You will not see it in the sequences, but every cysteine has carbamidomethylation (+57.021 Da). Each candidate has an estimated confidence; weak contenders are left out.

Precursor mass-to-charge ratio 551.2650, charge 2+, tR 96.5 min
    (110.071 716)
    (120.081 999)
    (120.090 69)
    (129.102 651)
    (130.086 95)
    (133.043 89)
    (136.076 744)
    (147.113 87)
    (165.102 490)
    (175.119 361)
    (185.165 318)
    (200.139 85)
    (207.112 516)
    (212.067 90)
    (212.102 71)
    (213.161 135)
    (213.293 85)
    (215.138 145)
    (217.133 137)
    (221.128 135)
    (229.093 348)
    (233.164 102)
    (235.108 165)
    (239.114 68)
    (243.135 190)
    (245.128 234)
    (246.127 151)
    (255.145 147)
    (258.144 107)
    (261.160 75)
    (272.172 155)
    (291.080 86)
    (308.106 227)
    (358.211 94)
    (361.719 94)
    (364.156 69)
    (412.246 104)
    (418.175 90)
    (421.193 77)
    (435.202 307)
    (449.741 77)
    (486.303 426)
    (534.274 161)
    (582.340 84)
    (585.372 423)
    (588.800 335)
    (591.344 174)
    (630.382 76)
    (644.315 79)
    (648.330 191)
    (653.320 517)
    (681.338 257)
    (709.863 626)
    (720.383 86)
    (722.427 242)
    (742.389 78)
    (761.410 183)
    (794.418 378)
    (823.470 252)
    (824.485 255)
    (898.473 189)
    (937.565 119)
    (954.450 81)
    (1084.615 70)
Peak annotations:
120.081,immonium F
129.102,y1-H2O
130.086,y1-NH3
133.043,immonium C(cam)
147.113,y1
258.144,y2-NH3
308.106,b2
418.175,y3-NH3
421.193,b3
435.202,y3
534.274,y4
681.338,y5
794.418,y6
954.450,y7
Candidate peptides:
#1 FCLFVCQK - 0.99
Modifications: only the fixed ones; Intensity explained: 25%; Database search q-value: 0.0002; Protein match: UDP-glucuronosyltransferase 2A3 (Ugt2a3, Q8BWQ1); Neutral mass: 1100.515 Da; Residues the ladder does not order: C6-Q7

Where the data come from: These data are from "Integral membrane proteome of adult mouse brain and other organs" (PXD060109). The sample was sourced from Mus musculus. Sample conditions: genotype: wild type; material: intestine; extract: integral membrane fraction (carbonate-extracted); time: adult. Proteolysis: trypsin.